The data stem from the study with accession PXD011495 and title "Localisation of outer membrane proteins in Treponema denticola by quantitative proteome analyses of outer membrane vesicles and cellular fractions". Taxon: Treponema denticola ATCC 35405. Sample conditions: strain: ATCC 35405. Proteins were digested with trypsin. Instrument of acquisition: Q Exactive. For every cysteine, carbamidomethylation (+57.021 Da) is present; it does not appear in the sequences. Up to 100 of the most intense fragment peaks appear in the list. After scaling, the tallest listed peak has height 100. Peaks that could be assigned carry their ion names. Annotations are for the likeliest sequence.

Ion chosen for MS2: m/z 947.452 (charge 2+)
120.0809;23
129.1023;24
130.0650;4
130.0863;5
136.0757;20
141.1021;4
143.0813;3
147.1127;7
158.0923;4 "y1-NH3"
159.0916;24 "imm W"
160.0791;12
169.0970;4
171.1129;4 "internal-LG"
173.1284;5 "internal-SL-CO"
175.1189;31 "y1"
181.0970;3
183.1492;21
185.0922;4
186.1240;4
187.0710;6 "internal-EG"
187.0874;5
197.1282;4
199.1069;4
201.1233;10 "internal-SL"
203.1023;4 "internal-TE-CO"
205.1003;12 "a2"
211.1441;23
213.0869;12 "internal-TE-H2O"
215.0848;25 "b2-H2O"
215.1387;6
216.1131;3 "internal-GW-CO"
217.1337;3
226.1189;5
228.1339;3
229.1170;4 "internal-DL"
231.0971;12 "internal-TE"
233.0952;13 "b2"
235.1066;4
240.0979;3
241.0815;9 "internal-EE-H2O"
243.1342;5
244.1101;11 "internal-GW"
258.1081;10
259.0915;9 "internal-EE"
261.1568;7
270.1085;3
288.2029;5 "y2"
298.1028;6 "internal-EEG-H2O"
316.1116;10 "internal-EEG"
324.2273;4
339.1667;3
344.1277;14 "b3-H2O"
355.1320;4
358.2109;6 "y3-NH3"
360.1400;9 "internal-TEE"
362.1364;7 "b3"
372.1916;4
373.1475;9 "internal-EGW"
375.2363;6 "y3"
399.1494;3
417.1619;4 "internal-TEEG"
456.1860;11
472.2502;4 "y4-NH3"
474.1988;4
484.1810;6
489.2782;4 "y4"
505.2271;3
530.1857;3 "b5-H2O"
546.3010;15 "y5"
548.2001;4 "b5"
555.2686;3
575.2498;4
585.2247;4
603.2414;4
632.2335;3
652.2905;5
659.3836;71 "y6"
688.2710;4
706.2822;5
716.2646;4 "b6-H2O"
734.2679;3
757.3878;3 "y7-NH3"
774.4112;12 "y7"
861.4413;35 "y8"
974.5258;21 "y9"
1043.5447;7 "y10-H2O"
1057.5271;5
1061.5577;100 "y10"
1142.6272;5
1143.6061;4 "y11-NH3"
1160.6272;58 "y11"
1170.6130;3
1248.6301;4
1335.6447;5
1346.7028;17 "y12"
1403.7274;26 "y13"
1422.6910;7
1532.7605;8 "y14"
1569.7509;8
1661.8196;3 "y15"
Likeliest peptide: MTEEGWVSLSDLGNSIR
How sure: 99%
Other candidates: none
Formula: C80H128N22O29S
Explained intensity: 67%
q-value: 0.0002
Protein: HTH OST-type domain-containing protein (TDE_2536, Q73JX7)
Protein's organism: Treponema denticola
Precursor neutral mass: 1892.889 Da
Stretches of unproven order: M1-T2
Further peaks fit a co-eluting peptide: LPIFSSSGEPYNELLAR [z=2] - b2 211.1441, b3 324.2273, y12 1335.6447, y13 1422.6910, y14 1569.7509